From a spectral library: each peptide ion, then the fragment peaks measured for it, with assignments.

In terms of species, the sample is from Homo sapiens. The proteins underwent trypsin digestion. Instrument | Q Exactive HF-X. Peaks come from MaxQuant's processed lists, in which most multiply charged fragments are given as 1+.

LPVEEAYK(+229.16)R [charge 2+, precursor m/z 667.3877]
101.07	2	?
110.07	7	?
112.09	6	imm R-17
115.09	2	?
116.07	2	?
136.08	4	imm Y
138.05	6	?
155.08	2	?
156.12	3	?
157.11	3	y1-18
158.09	4	y1-17
169.13	11	?
171.08	3	?
173.15	6	?
175.12	39	y1
175.16	3	?
176.16	3	?
183.15	9	a2
186.15	3	?
188.16	2	?
197.13	7	?
198.09	5	?
199.07	2	?
204.09	4	?
211.14	15	b2
213.15	15	?
216.10	9	?
230.17	44	intact tag
248.18	10	?
270.11	3	?
273.21	8	?
287.13	3	?
292.20	3	b3-18
301.21	8	?
309.12	4	?
310.11	8	?
310.21	3	b3
326.17	6	internal PVE
327.13	7	?
344.16	3	?
345.14	2	?
358.23	7	?
359.03	3	?
376.28	5	?
381.15	5	?
412.22	3	?
432.23	8	?
439.26	3	b4
447.31	7	?
455.21	4	internal PVEE
515.35	2	y2-17
518.35	5	?
542.22	2	?
545.31	3	?
562.32	3	y7^2
570.31	24	?
586.29	7	?
602.33	4	y8-17^2
605.38	21	?
627.33	18	?
658.38	3	precursor-18^2
658.88	4	precursor-17^2
678.42	4	y3-17
704.45	11	?
712.42	10	?
740.41	8	?
749.45	4	y4-17
766.48	17	y4
775.49	3	?
791.48	2	?
862.52	4	?
878.49	2	y5-17
885.96	2	?
895.52	16	y5
901.39	4	?
954.54	2	?
960.55	6	?
1007.53	6	y6-17
1024.56	13	y6
1062.56	6	?
1065.56	4	?
1103.54	6	?
1106.60	4	y7-17
1123.63	11	y7
1158.61	4	?
1161.62	3	?
1175.49	3	?
1175.64	24	?
1177.49	10	?
1178.65	23	?
1220.68	100	y8
1241.63	3	?
1259.66	44	?
1273.64	6	?
1333.61	31	?
1333.77	94	precursor
1429.77	20	?
1698.87	5	?
1825.94	5	?
1843.95	32	?
Chance of being right: 99%

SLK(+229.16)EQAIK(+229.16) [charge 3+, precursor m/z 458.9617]
101.07	5	imm Q
102.06	11	imm E
110.07	3	?
147.08	2	?
155.08	2	?
155.12	2	?
155.13	2	?
157.13	2	?
159.13	2	?
173.13	71	a2
173.15	3	?
175.12	3	?
176.16	3	?
186.15	3	?
188.16	3	?
199.15	2	?
201.12	11	b2
213.53	2	?
213.53	2	?
213.54	1	?
213.94	4	?
229.17	2	?
230.17	99	intact tag
230.18	5	?
238.14	1	?
239.14	2	?
240.10	8	?
241.08	1	?
248.18	1	?
258.11	3	?
279.70	3	b3^2
311.14	2	?
313.25	8	?
315.26	8	?
330.22	1	?
330.27	12	?
331.26	1	?
336.76	3	?
343.26	11	?
350.76	4	?
359.25	2	y1-17
360.28	3	?
376.28	64	y1
386.26	9	?
399.24	1	b5-18^2
421.31	1	?
421.81	2	?
469.30	2	?
471.35	6	y2-18
487.31	16	?
489.36	40	y2
499.35	4	?
504.34	16	?
515.30	6	?
530.39	5	a3
542.39	3	y3-18
543.39	8	?
546.40	3	?
547.40	5	?
558.39	24	b3
560.40	39	y3
575.37	5	?
615.37	8	internal K(+229.16)EQ
659.43	4	a4
670.45	5	y4-18
671.43	8	y4-17
672.43	9	?
673.43	32	?
673.52	13	?
686.41	2	internal K(+229.16)EQA
687.43	6	b4
688.46	4	y4
701.52	14	?
782.47	3	?
815.48	2	b5
817.50	2	y5
870.61	2	?
873.56	4	?
876.57	2	?
989.66	1	?
998.68	3	?
1016.64	1	?
1016.68	8	?
1017.63	1	?
1031.69	15	?
1040.66	2	?
1057.69	16	?
1060.69	2	?
1064.70	15	?
1144.78	10	?
1157.74	5	y6-17
1174.76	14	y6
1198.79	4	?
1201.80	3	?
1215.82	83	?
1219.82	41	?
1220.76	2	?
1243.82	1	?
1373.94	100	?
1375.88	3	?
Chance of being right: 99%